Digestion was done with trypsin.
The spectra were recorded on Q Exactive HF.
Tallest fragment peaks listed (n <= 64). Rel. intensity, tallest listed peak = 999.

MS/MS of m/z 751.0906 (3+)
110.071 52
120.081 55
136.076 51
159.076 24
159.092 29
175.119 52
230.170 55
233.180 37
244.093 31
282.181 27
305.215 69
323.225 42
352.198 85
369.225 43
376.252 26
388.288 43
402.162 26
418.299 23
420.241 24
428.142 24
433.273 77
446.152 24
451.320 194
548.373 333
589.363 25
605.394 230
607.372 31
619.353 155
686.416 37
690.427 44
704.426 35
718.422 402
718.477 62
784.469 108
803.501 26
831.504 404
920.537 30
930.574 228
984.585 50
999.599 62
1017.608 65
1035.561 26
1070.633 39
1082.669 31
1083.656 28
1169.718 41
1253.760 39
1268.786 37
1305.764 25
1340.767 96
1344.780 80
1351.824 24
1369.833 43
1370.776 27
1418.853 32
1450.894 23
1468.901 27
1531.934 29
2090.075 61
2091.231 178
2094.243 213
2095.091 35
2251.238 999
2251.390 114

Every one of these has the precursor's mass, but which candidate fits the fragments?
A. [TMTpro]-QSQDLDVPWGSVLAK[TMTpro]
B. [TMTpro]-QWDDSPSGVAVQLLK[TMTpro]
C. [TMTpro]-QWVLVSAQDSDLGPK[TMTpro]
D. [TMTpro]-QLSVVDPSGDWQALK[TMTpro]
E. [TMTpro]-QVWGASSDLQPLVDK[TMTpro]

Best fit: C
Matching the b and y ions to the spectrum gives 2 for A, 3 for B, 12 for C, 2 for D and 3 for E.

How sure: 99%
Fragment assignments: [(831.504, "b4"), (718.422, "b3"), (548.373, "y2"), (605.394, "y3"), (930.574, "b5"), (451.320, "y1"), (619.353, "b2"), (433.273, "b1"), (305.215, "cleaved tag"), (1017.608, "b6"), (999.599, "b6-H2O"), (718.477, "y4"), (690.427, "a3"), (1070.633, "b7-H2O"), (244.093, "QD internal"), (920.537, "y6"), (159.092, "Imm-W"), (1035.561, "y7"), (402.162, "SAQD internal"), (159.076, "SA internal"), (446.152, "QDSD internal")]